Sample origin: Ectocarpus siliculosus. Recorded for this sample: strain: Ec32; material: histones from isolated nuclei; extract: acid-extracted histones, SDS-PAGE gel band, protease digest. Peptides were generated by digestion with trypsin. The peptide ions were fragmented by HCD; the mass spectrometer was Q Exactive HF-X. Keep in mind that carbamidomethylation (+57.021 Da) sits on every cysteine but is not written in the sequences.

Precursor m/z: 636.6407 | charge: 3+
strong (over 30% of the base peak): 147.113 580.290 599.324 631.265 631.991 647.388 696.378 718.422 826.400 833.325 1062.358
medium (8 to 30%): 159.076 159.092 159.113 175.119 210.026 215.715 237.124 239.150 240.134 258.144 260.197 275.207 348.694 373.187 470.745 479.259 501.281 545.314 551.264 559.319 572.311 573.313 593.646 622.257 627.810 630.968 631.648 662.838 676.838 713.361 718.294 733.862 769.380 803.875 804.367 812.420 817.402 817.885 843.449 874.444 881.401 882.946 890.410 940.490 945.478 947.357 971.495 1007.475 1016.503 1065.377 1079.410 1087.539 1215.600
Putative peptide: WREMDDNDKAPFQKK [0.99]
Modified residues: none
Molecular formula: C83H126N24O26S
Monoisotopic mass: 1906.8996 Da
Share of listed intensity explained: 29%
Fragment assignments: 147.113 [y1], 159.092 [Imm-W], 275.207 [y2], 373.187 [internal PFQ], 501.281 [internal PFQK], 622.257 [b10-18^2], 630.968 [p-17^3], 631.265 [b10^2], 647.388 [y5], 718.294 [b5], 718.422 [y6], 833.325 [b6], 881.401 [b14^2], 947.357 [b7]